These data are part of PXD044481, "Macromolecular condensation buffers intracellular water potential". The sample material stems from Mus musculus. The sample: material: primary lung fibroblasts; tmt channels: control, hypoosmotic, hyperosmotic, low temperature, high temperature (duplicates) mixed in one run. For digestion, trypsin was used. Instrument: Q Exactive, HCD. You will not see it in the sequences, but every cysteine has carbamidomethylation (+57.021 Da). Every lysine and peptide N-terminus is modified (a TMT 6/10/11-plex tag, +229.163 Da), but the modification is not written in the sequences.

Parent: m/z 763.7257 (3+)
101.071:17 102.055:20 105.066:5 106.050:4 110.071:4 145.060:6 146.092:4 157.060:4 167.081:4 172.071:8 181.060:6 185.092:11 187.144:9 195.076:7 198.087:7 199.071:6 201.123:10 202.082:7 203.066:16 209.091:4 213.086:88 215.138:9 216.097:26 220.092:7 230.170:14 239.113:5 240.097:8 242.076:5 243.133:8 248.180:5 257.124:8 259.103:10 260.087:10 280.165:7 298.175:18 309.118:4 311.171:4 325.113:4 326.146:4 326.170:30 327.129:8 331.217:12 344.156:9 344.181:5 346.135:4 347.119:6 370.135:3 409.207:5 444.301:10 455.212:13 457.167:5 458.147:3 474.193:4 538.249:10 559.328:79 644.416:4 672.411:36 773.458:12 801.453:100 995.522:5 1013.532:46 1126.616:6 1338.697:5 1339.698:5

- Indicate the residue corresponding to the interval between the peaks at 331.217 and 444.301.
  The two peaks differ by 113.084; this matches leucine or isoleucine (L/I), residue mass 113.084.

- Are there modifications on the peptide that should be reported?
  No, nothing to report.

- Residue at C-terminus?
  S (serine).

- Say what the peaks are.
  {"y1 +S": 106.05, "y2 +N": 220.09, "b1 +T": 331.22, "b2 +I": 444.30, "b3 +D": 559.33, "b4 +I": 672.41, "b5 +E": 801.45, "b7 +PD": 1013.53, "b8 +I": 1126.62, "y2-18": 202.08, "y2-17": 203.07, "y3-18": 259.10, "y3-17": 260.09, "y4-18": 346.14, "y4-17": 347.12, "y5-18": 474.19, "b7-18": 995.52, "b10-18": 1338.70, "a4": 644.42, "a5": 773.46, "internal SG": 145.06, "internal GN": 172.07, "internal PD-28": 185.09, "internal TL-28": 187.14, "internal SQ-18": 198.09, "internal LS": 201.12, "internal PD": 213.09, "internal TL": 215.14, "internal SQ": 216.10, "internal IE": 243.13, "internal QQ": 257.12, "internal SQQ-18": 326.15, "internal PDI": 326.17, "internal SQQ": 344.16, "internal IET": 344.18, "internal DIEP": 455.21, "immonium Q": 101.07, "immonium E": 102.06, "cleaved tag": 230.17, "b10-18 M+1": 1339.70}

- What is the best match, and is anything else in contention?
  TIDIEPDIETLLSQQSGNS 99%

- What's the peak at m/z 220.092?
  m/z 220.092 is labelled y2, which refers to the last 2 residues (NS), charge 1+.

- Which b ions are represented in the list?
  b1, b2, b3, b4, b5, b7 and b8.

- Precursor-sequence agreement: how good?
  Theory gives m/z 763.7268; the error is then -1.5 ppm.